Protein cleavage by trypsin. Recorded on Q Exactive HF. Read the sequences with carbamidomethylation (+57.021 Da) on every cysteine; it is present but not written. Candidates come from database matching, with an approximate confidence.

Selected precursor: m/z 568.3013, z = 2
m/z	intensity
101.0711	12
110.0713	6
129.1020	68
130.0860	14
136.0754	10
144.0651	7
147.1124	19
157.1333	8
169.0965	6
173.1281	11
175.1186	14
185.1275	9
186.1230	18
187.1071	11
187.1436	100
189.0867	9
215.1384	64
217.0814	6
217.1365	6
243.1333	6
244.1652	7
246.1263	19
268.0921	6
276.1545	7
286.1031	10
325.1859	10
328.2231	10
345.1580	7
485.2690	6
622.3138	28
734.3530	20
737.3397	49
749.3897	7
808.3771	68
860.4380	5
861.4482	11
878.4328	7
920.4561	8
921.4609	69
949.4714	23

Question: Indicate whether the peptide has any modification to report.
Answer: No, none.

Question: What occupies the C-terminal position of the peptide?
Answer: Arginine (R).

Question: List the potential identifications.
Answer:
1) TLLADSSTTAR (0.99)

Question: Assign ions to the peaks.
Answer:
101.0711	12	unassigned
110.0713	6	unassigned
129.1020	68	unassigned
130.0860	14	unassigned
136.0754	10	unassigned
144.0651	7	unassigned
147.1124	19	unassigned
157.1333	8	int LA-CO
169.0965	6	unassigned
173.1281	11	unassigned
175.1186	14	y1+
185.1275	9	int LA
186.1230	18	unassigned
187.1071	11	unassigned
187.1436	100	a2+
189.0867	9	int ST
215.1384	64	b2+
217.0814	6	unassigned
217.1365	6	unassigned
243.1333	6	unassigned
244.1652	7	unassigned
246.1263	19	unassigned
268.0921	6	unassigned
276.1545	7	unassigned
286.1031	10	unassigned
325.1859	10	unassigned
328.2231	10	b3+
345.1580	7	unassigned
485.2690	6	unassigned
622.3138	28	y6+
734.3530	20	unassigned
737.3397	49	y7+
749.3897	7	unassigned
808.3771	68	y8+
860.4380	5	unassigned
861.4482	11	unassigned
878.4328	7	unassigned
920.4561	8	unassigned
921.4609	69	y9+
949.4714	23	unassigned

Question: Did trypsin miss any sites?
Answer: None.